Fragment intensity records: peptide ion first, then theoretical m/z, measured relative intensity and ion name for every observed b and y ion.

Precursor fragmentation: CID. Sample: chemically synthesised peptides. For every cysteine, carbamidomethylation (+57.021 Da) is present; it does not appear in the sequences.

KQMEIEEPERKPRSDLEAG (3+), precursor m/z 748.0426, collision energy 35
[389.203, 2%] y4+
[517.244, 2%] b4+
[564.810, 9%] y10++
[629.331, 1%] y11++
[630.328, 1%] b5+
[635.808, 2%] b10++
[677.857, 20%] y12++
[699.856, 33%] b11++
[759.371, 3%] b6+
[806.900, 11%] y14++
[826.433, 2%] b13++
[844.416, 2%] y8+
[863.442, 24%] y15++
[888.413, 5%] b7+
[927.462, 22%] b15++
[972.511, 3%] y9+
[985.466, 3%] b8+
[993.483, 100%] y17++
[1048.526, 50%] b17++
[1057.513, 81%] y18++
[1114.509, 1%] b9+
[1128.612, 1%] y10+

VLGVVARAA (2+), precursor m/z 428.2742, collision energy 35
[161.092, 3%] y2+
[213.160, 34%] b2+
[270.181, 9%] b3+
[317.193, 7%] y3+
[322.198, 1%] y7++
[348.232, 3%] b7++
[369.250, 55%] b4+
[378.740, 4%] y8++
[383.750, 23%] b8++
[388.230, 32%] y4+
[468.318, 20%] b5+
[487.299, 89%] y5+
[539.355, 5%] b6+
[586.367, 6%] y6+
[643.389, 100%] y7+
[695.456, 7%] b7+
[756.473, 3%] y8+
[766.493, 2%] b8+

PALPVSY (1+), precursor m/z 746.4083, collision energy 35
[269.113, 6%] y2+
[282.181, 5%] b3+
[379.234, 2%] b4+
[465.234, 100%] y4+
[478.302, 15%] b5+
[565.334, 31%] b6+
[578.318, 20%] y5+

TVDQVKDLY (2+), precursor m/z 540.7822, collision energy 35
[182.081, 32%] y1+
[201.123, 28%] b2+
[295.165, 4%] y2+
[316.150, 6%] b3+
[393.703, 2%] b7++
[410.192, 3%] y3+
[440.724, 10%] y7++
[444.209, 7%] b4+
[450.245, 13%] b8++
[490.258, 2%] y8++
[637.356, 17%] y5+
[671.372, 5%] b6+
[765.414, 9%] y6+
[786.399, 15%] b7+
[880.441, 100%] y7+
[899.483, 99%] b8+

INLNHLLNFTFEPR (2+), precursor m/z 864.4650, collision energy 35
[272.172, 41%] y2+
[341.218, 3%] b3+
[401.214, 12%] y3+
[409.748, 3%] b7++
[455.261, 4%] b4+
[548.283, 19%] y4+
[568.809, 3%] y9++
[592.320, 32%] b5+
[637.338, 12%] y10++
[649.330, 35%] y5+
[664.362, 1%] b11++
[694.359, 18%] y11++
[705.404, 57%] b6+
[750.902, 34%] y12++
[777.409, 1%] b13++
[796.399, 30%] y6+
[807.923, 26%] y13++
[818.488, 37%] b7+
[910.442, 62%] y7+
[932.531, 15%] b8+
[1023.526, 100%] y8+
[1079.600, 18%] b9+
[1136.610, 61%] y9+
[1180.647, 6%] b10+
[1273.669, 30%] y10+
[1327.716, 11%] b11+
[1387.712, 11%] y11+
[1456.758, 37%] b12+
[1500.796, 2%] y12+
[1553.811, 1%] b13+

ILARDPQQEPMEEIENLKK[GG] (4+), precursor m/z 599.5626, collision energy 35
[227.175, 5%] b2+
[261.156, 4%] y1+
[373.214, 1%] y5++
[389.251, 5%] y2+
[397.730, 3%] b7++
[429.756, 4%] y6++
[448.899, 6%] y10+++
[454.314, 2%] b4+
[461.759, 5%] b8++
[491.913, 1%] y11+++
[494.277, 1%] y7++
[502.335, 4%] y3+
[526.280, 17%] b9++
[534.599, 4%] y12+++
[558.798, 2%] y8++
[569.341, 7%] b5+
[574.807, 5%] b10++
[577.286, 4%] y13+++
[616.378, 10%] y4+
[624.319, 2%] y9++
[640.327, 3%] b11++
[647.979, 2%] y15+++
[672.845, 29%] y10++
[700.013, 5%] y16+++
[704.848, 9%] b12++
[712.365, 4%] b18+++
[723.692, 100%] y17+++
[737.366, 7%] y11++
[745.420, 10%] y5+
[761.386, 25%] y18+++
[769.369, 20%] b13++
[794.452, 3%] b7+
[801.396, 5%] y12++
[825.911, 6%] b14++
[858.504, 2%] y6+
[890.433, 3%] b15++
[947.454, 2%] b16++
[987.547, 1%] y7+
[1003.996, 2%] b17++
[1051.553, 4%] b9+

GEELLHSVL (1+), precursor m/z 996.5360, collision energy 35
[429.198, 1%] b4+
[455.261, 15%] y4+
[542.282, 3%] b5+
[568.345, 4%] y5+
[679.341, 41%] b6+
[681.429, 4%] y6+
[766.373, 44%] b7+
[810.472, 4%] y7+
[865.441, 100%] b8+

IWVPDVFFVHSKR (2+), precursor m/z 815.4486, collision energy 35
[300.171, 23%] b2+
[303.214, 2%] y2+
[390.246, 5%] y3+
[399.239, 8%] b3+
[460.759, 1%] y7++
[496.292, 1%] b4+
[510.293, 6%] y8++
[527.305, 10%] y4+
[567.806, 6%] y9++
[611.319, 6%] b5+
[616.333, 100%] y10++
[626.373, 7%] y5+
[664.345, 2%] b11++
[665.867, 47%] y11++
[710.387, 7%] b6+
[728.393, 4%] b12++
[758.907, 22%] y12++
[773.442, 21%] y6+
[857.456, 4%] b7+
[920.510, 17%] y7+
[1004.524, 3%] b8+
[1019.578, 10%] y8+
[1103.592, 4%] b9+
[1134.605, 4%] y9+
[1231.658, 88%] y10+
[1240.651, 2%] b10+
[1330.727, 11%] y11+
[1455.778, 4%] b12+

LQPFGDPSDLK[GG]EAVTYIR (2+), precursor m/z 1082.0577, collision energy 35
[451.266, 1%] y3+
[552.314, 5%] y4+
[651.382, 2%] y5+
[658.320, 2%] b6+
[722.420, 3%] y6+
[753.402, 5%] y12++
[839.426, 2%] y14++
[851.462, 4%] y7+
[912.960, 1%] y15++
[957.431, 1%] b9+
[961.486, 100%] y16++
[1025.516, 3%] y17++
[1093.600, 2%] y8+
[1206.684, 5%] y9+
[1312.653, 1%] b11+
[1321.711, 1%] y10+
[1505.796, 24%] y12+
[1611.801, 2%] b14+
[1620.823, 2%] y13+
[1677.844, 2%] y14+
[1921.965, 4%] y16+
[1988.996, 1%] b17+

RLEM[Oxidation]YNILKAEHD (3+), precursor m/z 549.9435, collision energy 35
[270.192, 6%] b2+
[271.104, 19%] y2+
[300.143, 6%] y5++
[356.685, 31%] y6++
[399.235, 25%] b3+
[400.146, 12%] y3+
[412.192, 38%] b6++
[413.227, 25%] y7++
[468.734, 31%] b7++
[470.248, 25%] y8++
[471.183, 81%] y4+
[525.276, 19%] b8++
[599.278, 75%] y5+
[624.842, 19%] b10++
[689.363, 88%] b11++
[709.334, 31%] b5+
[712.362, 100%] y6+
[746.361, 12%] y12++
[757.893, 31%] b12++
[823.377, 62%] b6+
[825.446, 31%] y7+
[936.461, 38%] b7+
[939.489, 6%] y8+
[1049.545, 25%] b8+

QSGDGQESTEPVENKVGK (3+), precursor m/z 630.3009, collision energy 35
[216.098, 2%] b2+
[273.119, 2%] b3+
[337.695, 3%] y6++
[387.229, 1%] y7++
[431.298, 2%] y4+
[435.756, 100%] y8++
[445.168, 2%] b5+
[500.277, 6%] y9++
[545.341, 14%] y5+
[550.801, 21%] y10++
[573.226, 4%] b6+
[594.317, 74%] y11++
[658.838, 84%] y12++
[674.383, 11%] y6+
[702.269, 1%] b7+
[722.868, 10%] y13++
[751.378, 54%] y14++
[773.452, 6%] y7+
[789.301, 1%] b8+
[808.892, 9%] y15++
[837.402, 23%] y16++
[870.504, 66%] y8+
[871.895, 26%] b17++
[880.919, 11%] y17++
[890.349, 26%] b9+
[999.547, 6%] y9+
[1019.391, 8%] b10+
[1100.595, 2%] y10+
[1187.627, 1%] y11+

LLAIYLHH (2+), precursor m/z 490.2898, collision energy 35
[156.077, 30%] y1+
[227.175, 40%] b2+
[285.145, 3%] y4++
[293.136, 4%] y2+
[298.213, 30%] b3+
[341.687, 3%] y5++
[377.206, 47%] y6++
[406.220, 14%] y3+
[411.297, 11%] b4+
[412.755, 12%] b7++
[433.748, 23%] y7++
[569.283, 53%] y4+
[574.360, 10%] b5+
[682.367, 25%] y5+
[687.444, 4%] b6+
[753.404, 100%] y6+
[824.503, 30%] b7+
[866.488, 3%] y7+